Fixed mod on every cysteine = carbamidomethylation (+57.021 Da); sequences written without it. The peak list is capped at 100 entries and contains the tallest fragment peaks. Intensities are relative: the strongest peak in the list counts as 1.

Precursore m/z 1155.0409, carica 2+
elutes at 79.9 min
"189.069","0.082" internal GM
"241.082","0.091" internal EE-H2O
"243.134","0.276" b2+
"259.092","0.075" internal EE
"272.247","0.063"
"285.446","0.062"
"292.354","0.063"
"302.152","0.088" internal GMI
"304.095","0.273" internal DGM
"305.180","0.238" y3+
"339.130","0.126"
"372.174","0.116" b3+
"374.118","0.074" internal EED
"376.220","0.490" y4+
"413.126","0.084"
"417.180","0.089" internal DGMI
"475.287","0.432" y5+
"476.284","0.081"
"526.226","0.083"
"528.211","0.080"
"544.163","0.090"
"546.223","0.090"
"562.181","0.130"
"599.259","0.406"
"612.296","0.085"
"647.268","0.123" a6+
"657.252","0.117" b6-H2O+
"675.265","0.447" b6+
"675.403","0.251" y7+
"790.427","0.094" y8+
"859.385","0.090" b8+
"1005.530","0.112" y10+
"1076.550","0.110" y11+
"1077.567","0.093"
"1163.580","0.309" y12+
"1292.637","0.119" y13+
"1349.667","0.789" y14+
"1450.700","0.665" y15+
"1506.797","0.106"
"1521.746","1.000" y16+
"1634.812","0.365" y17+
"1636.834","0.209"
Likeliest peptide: LEEDGMIATGESANTDTVVASAK
Posterior probability: 99%
Formula: C94H157N25O40S; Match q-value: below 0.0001; Organism: Ruegeria pomeroyi; Residues whose order the peaks leave open: L1-E2, D4-M6, N14-T15, T17-V18, S21-K23

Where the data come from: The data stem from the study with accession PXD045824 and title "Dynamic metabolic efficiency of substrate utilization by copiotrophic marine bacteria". Species listed for the study: Alteromonas macleodii and Ruegeria pomeroyi DSS-3. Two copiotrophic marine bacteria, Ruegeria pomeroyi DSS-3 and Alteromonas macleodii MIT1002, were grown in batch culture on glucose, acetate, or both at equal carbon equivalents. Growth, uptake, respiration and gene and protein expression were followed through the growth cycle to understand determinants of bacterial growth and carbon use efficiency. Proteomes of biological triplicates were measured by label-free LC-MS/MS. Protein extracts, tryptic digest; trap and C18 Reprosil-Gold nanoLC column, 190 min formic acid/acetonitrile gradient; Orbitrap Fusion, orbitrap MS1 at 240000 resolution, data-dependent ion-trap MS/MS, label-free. The sample: strain: DSS-3; material: cells; medium: acetate. The proteins underwent trypsin digestion. The data come from Orbitrap Fusion.